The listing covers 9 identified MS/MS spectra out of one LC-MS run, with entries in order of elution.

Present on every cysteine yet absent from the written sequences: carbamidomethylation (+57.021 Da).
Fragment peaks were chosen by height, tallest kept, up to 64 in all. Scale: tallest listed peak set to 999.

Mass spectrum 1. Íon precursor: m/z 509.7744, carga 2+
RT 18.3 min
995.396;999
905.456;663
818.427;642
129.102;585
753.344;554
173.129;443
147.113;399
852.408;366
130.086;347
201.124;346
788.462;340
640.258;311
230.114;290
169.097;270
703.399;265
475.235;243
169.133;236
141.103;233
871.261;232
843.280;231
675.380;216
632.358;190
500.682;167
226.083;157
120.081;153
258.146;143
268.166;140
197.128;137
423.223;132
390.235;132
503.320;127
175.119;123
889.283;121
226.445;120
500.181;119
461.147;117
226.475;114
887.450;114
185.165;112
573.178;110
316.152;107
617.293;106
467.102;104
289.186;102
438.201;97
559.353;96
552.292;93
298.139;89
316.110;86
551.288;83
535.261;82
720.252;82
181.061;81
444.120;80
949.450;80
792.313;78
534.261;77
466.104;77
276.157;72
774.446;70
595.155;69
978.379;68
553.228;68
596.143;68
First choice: LSDAELTAAK
Estimated probability: 99%
Peak annotations: 905.456 is y9, 818.427 is y8, 129.102 is y1-H2O, 173.129 is a2, 147.113 is y1, 130.086 is y1-NH3, 201.124 is b2, 703.399 is y7, 632.358 is y6, 390.235 is y4, 503.320 is y5, 887.450 is y9-H2O, 316.152 is b3, 289.186 is y3, 298.139 is b3-H2O

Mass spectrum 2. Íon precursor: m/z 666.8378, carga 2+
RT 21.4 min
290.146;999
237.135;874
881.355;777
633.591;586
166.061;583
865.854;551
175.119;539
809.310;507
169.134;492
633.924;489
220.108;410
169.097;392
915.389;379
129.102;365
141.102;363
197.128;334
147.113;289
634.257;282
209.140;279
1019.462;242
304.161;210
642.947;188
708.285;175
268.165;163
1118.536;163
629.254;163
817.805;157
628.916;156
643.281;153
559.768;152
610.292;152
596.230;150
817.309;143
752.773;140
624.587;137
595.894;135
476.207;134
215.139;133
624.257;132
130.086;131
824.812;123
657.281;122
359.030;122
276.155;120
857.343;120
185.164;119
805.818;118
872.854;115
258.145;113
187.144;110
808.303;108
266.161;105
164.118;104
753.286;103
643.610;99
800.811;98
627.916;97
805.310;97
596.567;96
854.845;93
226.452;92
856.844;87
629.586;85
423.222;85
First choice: ITVDDELKDER
Estimated probability: 90%
Peak annotations: 175.119 is y1, 197.128 is b2-H2O, 1019.462 is y8, 304.161 is y2, 1118.536 is y9, 559.768 is y9(2+), 610.292 is y10(2+), 215.139 is b2, 187.144 is a2

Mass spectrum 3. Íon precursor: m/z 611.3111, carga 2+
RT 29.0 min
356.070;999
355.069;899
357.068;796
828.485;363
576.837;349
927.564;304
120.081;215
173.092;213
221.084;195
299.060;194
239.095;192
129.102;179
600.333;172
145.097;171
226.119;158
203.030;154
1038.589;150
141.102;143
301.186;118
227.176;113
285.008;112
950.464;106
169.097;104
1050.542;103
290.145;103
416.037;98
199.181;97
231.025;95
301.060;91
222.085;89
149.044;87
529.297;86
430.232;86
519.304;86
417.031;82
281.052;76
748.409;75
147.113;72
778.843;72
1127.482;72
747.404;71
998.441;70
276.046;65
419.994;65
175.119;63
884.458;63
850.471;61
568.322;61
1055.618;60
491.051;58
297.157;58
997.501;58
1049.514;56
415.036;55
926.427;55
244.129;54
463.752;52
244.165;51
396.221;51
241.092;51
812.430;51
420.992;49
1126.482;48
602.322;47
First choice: TAVSTDMLVER
Estimated probability: 90%
Peak annotations: 173.092 is b2, 145.097 is a2, 950.464 is y8, 175.119 is y1, 1049.514 is y9, 244.165 is a3

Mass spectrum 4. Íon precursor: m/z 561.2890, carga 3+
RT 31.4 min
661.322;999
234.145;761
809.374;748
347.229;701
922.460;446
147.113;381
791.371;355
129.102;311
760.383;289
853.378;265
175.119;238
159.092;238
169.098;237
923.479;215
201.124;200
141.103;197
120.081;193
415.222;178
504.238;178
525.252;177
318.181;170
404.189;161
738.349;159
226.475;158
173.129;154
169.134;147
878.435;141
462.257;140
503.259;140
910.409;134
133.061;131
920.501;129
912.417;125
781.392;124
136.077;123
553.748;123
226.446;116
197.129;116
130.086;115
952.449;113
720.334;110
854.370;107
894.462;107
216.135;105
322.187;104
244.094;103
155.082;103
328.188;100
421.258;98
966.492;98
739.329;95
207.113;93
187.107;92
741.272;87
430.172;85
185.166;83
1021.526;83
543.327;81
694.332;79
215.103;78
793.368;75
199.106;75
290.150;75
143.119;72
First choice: ALHVDDSALVTGVNDR
Estimated probability: 99%
Peak annotations: 661.322 is y6, 809.374 is b8, 922.460 is b9, 791.371 is b8-H2O, 760.383 is y7, 175.119 is y1, 404.189 is y3, 738.349 is b7, 503.259 is y4, 720.334 is b7-H2O, 894.462 is a9, 322.187 is b3, 421.258 is b4, 1021.526 is b10, 290.150 is y2

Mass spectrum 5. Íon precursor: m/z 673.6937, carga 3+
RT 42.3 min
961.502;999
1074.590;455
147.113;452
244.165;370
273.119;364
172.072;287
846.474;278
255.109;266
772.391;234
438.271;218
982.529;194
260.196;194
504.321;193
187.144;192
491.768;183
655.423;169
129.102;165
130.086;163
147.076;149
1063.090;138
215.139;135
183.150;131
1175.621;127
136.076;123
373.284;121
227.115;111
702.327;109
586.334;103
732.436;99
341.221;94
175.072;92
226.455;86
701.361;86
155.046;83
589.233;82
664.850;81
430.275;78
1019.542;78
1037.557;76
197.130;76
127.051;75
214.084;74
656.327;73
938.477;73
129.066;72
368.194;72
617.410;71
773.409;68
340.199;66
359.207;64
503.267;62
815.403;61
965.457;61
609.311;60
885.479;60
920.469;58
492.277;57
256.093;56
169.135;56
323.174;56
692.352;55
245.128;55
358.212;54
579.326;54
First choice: VMLAGHIDTVPIADNLPSR
Estimated probability: 90%
Peak annotations: 772.391 is y7, 982.529 is y9, 491.768 is y9(2+), 586.334 is y5, 701.361 is y6, 1019.542 is b10-H2O, 1037.557 is b10, 938.477 is b9, 359.207 is y3, 609.311 is b6, 885.479 is y8, 920.469 is b9-H2O, 245.128 is y2-NH3

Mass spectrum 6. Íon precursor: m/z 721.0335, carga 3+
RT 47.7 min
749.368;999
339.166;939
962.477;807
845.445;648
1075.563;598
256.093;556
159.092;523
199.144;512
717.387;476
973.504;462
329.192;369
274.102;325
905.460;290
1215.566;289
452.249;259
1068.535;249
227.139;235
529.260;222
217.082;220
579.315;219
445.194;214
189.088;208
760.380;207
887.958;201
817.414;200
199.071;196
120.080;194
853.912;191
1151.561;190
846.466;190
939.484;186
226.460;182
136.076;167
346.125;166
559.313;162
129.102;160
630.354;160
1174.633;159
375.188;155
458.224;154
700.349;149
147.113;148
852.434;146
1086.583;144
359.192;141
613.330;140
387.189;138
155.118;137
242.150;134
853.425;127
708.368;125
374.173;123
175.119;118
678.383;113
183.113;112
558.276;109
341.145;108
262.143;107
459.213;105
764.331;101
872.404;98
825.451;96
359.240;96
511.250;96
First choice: DTGLAAISEEVIGGVPAHDGPR
Estimated probability: 99%
Peak annotations: 749.368 is y7, 962.477 is y10, 1075.563 is y11, 256.093 is b3-H2O, 329.192 is y3, 274.102 is b3, 905.460 is y9, 529.260 is b6, 217.082 is b2, 445.194 is internal-SEEV, 189.088 is a2, 760.380 is y15(2+), 887.958 is y18(2+), 199.071 is b2-H2O, 346.125 is internal-SEE, 1174.633 is y12, 375.188 is y7(2+), 458.224 is b5, 852.434 is y17(2+), 359.192 is a4, 387.189 is b4, 242.150 is internal-GLA, 175.119 is y1, 511.250 is b6-H2O

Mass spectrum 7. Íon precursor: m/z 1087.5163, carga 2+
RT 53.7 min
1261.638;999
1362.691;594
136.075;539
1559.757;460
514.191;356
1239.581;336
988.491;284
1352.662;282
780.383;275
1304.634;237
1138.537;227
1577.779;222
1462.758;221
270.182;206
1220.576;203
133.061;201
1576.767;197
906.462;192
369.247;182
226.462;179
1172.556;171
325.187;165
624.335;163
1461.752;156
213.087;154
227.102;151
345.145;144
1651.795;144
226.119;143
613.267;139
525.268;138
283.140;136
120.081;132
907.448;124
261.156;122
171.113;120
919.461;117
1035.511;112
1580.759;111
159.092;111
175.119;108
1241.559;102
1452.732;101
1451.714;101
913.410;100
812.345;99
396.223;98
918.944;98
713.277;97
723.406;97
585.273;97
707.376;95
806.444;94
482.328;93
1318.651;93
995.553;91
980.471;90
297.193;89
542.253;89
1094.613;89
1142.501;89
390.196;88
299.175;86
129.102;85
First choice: AGAPDWDVTPEELEQTFIR
Estimated probability: 90%
Peak annotations: 1261.638 is y10, 1362.691 is y11, 1559.757 is y13-NH3, 514.191 is internal-PDWD, 780.383 is y13-NH3(2+), 1577.779 is y13 iso1, 1462.758 is y12 iso1, 1576.767 is y13, 1461.752 is y12, 226.119 is internal-GAP, 120.081 is imm F, 159.092 is imm W, 175.119 is y1, 913.410 is b9, 812.345 is b8, 713.277 is b7

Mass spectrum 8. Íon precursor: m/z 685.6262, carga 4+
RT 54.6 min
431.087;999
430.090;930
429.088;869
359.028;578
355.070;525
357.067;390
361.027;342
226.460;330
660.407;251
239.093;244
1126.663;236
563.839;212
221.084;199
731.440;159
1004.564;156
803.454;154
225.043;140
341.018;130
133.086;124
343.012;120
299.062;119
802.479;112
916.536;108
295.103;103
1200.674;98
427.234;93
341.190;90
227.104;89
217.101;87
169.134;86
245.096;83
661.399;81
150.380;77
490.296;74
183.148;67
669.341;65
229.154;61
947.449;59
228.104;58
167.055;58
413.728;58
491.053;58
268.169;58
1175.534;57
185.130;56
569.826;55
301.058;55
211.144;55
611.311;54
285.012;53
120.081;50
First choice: LAPLGPVYQAGTLSGNPVAMAAGLTTLR
Estimated probability: 90%
Peak annotations: 660.407 is y6, 731.440 is y7, 1004.564 is y10, 802.479 is y8, 1200.674 is y12, 490.296 is y4, 185.130 is b2

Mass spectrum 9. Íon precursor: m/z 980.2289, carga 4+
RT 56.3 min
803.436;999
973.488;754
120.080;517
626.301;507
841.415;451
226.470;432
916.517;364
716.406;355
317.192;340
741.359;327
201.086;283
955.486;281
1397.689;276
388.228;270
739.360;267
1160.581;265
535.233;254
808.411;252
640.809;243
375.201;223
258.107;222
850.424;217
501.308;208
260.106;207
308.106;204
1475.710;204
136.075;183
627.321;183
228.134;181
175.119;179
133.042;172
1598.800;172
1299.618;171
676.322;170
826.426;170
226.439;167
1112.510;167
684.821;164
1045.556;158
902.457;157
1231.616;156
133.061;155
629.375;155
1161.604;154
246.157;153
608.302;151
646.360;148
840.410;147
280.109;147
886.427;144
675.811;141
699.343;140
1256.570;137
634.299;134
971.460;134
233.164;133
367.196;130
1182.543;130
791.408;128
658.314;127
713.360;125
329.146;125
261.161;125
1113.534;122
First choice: AEVTDDDGKPVATSIVTMLGEAEIDEADEISSQIAAAR
Estimated probability: 90%
Peak annotations: 803.436 is y8, 841.415 is b17-H2O(2+), 916.517 is y9, 716.406 is y7, 317.192 is y3, 741.359 is b15-H2O(2+), 201.086 is b2, 388.228 is y4, 1160.581 is y11, 258.107 is internal-GEA, 850.424 is b17(2+), 501.308 is y5, 1475.710 is y14, 175.119 is y1, 1598.800 is b16, 1299.618 is b13, 684.821 is b14-H2O(2+), 1045.556 is y10, 1231.616 is y12, 629.375 is y6, 246.157 is y2, 886.427 is y17-NH3(2+)

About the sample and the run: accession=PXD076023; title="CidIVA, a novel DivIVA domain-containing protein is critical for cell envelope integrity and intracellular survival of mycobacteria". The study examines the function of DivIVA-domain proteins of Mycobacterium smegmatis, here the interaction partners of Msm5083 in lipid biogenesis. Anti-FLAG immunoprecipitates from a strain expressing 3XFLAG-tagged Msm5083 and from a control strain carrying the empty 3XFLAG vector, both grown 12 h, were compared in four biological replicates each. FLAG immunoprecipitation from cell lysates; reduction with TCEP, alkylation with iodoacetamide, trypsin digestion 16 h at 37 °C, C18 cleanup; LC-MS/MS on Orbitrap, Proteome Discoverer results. Sample details: organism: Mycobacterium smegmatis; material: cell lysate immunoprecipitate; treatment: anti-FLAG pull-down; time: 12 h growth. Digested with trypsin. How were the spectra acquired? On orbitrap, using HCD.